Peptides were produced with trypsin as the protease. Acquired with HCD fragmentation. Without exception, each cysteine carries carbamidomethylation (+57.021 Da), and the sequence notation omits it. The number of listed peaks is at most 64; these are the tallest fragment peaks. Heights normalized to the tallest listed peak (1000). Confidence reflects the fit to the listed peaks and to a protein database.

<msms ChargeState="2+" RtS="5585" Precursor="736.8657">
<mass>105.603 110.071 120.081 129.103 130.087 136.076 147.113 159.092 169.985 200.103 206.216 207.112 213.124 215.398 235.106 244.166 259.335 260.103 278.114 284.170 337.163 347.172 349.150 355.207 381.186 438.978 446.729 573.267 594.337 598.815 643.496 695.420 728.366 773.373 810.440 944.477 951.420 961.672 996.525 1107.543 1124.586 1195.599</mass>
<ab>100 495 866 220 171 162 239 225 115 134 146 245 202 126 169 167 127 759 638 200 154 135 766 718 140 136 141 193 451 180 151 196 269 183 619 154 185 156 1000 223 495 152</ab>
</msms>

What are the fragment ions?
147.113 y1, 284.170 y2, 355.207 y3, 695.420 y6, 810.440 y7, 996.525 y8, 1124.586 y9, 278.114 b2, 349.150 b3, 129.103 y1-18, 130.087 y1-17, 1107.543 y9-17, 260.103 b2-18, 728.366 precursor-17^2, 200.103 internal AQ, 347.172 internal FAQ, 110.071 imm H, 120.081 imm F, 159.092 imm W

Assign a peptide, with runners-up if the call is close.
(+43.01)-SFAQWDQLVAHK (0.99)